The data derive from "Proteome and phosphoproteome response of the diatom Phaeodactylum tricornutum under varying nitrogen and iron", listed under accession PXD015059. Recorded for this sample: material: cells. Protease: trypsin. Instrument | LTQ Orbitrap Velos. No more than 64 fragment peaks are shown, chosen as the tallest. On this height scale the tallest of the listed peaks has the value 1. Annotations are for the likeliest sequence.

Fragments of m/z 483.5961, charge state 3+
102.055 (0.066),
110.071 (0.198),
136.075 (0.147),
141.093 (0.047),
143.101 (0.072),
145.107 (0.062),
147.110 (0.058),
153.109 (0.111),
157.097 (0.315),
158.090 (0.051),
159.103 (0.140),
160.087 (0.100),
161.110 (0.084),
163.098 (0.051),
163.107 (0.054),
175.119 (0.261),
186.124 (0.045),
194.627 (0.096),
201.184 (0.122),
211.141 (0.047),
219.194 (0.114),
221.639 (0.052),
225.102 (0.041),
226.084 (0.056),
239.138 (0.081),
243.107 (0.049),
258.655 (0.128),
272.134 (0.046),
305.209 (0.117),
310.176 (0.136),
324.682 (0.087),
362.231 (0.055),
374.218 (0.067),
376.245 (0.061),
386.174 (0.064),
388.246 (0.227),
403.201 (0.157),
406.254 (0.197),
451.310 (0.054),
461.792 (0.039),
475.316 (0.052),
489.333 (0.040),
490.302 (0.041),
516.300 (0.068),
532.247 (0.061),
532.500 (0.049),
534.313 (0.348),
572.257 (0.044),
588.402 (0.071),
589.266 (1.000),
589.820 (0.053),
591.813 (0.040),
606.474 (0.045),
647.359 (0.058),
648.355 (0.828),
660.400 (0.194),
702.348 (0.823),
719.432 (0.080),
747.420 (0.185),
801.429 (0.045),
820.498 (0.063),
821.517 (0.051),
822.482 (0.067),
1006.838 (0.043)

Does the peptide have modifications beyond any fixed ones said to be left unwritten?
Yes, namely an iTRAQ 8-plex tag on the N-terminus.

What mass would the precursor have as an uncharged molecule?
It comes to 1447.766 Da, via (m/z − 1.00728) × 3.

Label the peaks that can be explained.
m/z 589.266: y5
m/z 648.355: b3
m/z 702.348: y6
m/z 534.313: b2
m/z 175.119: y1
m/z 406.254: b1
m/z 747.420: b4
m/z 403.201: y3
m/z 305.209: tag ion
m/z 719.432: a4
m/z 516.300: b2-H2O
m/z 102.055: Imm-E
m/z 386.174: y3-NH3
m/z 532.247: y4
m/z 158.090: y1-NH3
m/z 243.107: int. QN
m/z 272.134: y2-NH3
m/z 801.429: y7

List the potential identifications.
(itraq8)-TQNVLGENNR
Chance of being right: 0.99
Runners-up: none